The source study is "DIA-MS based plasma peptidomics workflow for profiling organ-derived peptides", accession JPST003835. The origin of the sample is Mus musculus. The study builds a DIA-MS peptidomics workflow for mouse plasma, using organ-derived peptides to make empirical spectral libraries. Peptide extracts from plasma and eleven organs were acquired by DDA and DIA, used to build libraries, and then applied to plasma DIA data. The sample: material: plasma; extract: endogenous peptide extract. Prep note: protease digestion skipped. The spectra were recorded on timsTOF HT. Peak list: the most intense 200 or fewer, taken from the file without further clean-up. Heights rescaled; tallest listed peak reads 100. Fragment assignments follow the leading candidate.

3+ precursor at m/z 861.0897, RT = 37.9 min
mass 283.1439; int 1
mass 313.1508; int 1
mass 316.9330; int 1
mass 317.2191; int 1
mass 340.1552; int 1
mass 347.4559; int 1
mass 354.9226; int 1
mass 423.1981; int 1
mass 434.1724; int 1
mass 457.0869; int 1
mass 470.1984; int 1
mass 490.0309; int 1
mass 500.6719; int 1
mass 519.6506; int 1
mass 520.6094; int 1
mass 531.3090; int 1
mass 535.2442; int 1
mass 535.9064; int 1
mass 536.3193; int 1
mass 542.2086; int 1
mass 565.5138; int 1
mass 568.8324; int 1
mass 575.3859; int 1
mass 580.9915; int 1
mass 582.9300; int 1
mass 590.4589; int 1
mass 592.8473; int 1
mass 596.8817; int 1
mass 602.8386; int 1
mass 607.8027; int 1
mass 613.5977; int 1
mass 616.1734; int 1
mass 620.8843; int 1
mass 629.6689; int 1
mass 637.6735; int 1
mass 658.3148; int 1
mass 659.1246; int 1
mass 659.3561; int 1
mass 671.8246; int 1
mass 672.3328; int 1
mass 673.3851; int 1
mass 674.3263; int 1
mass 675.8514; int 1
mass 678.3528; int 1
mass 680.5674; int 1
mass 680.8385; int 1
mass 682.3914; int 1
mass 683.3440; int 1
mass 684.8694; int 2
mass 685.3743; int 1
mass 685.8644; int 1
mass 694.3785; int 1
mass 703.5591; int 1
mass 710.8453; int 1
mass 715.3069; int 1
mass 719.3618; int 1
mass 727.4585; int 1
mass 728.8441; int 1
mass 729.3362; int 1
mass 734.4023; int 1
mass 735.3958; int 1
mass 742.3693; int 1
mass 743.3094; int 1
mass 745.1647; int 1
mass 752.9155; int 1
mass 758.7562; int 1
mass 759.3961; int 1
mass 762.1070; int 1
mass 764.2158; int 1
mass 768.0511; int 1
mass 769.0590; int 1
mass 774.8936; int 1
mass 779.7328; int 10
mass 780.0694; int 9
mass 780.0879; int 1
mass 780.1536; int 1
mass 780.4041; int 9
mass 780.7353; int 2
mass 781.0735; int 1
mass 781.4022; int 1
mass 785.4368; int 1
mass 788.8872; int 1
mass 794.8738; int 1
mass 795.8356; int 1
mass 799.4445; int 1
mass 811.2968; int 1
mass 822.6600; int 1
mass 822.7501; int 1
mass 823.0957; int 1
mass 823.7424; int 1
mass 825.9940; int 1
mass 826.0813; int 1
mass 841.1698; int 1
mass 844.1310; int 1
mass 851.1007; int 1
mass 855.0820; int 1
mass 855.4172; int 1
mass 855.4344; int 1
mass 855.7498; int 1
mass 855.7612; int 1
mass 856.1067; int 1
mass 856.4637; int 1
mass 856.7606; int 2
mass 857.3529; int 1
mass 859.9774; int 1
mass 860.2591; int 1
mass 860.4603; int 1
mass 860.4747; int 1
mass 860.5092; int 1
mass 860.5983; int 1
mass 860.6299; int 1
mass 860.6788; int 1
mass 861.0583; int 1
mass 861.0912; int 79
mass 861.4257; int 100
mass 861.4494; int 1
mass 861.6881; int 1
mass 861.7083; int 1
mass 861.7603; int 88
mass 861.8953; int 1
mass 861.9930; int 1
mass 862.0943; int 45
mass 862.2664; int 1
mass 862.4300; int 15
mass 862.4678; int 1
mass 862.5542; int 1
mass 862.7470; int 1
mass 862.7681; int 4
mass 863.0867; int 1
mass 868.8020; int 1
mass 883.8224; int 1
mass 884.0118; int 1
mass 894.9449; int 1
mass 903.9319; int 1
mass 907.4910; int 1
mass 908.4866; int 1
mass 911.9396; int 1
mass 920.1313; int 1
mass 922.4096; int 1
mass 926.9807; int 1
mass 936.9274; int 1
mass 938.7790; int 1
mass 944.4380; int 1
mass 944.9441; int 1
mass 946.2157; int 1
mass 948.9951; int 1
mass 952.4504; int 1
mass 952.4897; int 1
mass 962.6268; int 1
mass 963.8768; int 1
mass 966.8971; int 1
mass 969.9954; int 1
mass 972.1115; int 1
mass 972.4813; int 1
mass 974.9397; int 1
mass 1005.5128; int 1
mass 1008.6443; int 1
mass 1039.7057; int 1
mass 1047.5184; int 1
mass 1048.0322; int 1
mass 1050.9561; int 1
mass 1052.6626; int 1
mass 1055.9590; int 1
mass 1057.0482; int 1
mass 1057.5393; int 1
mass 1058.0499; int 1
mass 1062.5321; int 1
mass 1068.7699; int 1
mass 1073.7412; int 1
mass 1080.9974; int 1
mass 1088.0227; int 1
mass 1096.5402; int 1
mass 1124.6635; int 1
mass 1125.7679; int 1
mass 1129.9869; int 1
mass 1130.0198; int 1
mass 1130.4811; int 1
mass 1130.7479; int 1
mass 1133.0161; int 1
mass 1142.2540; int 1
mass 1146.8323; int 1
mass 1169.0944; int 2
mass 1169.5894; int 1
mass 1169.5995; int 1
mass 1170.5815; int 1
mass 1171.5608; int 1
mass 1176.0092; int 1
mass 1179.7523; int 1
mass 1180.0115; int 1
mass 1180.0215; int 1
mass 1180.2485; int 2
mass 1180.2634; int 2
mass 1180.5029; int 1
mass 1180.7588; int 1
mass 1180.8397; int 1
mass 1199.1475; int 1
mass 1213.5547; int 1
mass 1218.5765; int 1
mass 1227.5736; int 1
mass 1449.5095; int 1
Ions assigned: 317.22 [y3 +AVK] | 531.31 [y5 +VD] | 694.38 [y6 +Y] | 907.49 [y8 +NV] | 684.87 [y12 2+] | 734.40 [y13 2+ +V] | 949.00 [y16 2+ +WDK] | 1169.09 [y20 2+] | 779.73 [y20 3+] | 822.75 [y21 3+ +E] | 470.20 [b4] | 1213.55 [b10] | 728.84 [b12 2+ +KD] | 944.44 [b16 2+] | 1133.02 [b19 2+ +YVD] | 675.85 [y12-H2O 2+] | 1047.52 [y18-H2O 2+] | 855.08 [parent-H2O 3+] | 855.42 [parent-NH3 3+] | 861.09 [parent 3+] | 685.37 [y12 2+ isotope] | 780.07 [y20 3+ isotope] | 780.40 [y20 3+ 2nd isotope] | 780.74 [y20 3+ 3rd isotope] | 855.75 [parent-NH3 3+ isotope] | 861.43 [parent 3+ isotope] | 908.49 [y8 isotope] | 944.94 [b16 2+ isotope] | 1169.59 [y20 2+ isotope] | 1169.60 [y20 2+ isotope]
Peptide matches:
* DEPQSQWDKVKDFANVYVDAVK [strong]
Mods: none
Chemical formula: C116H173N29O38
Taxon: Mus musculus
Measured neutral mass: 2580.247 Da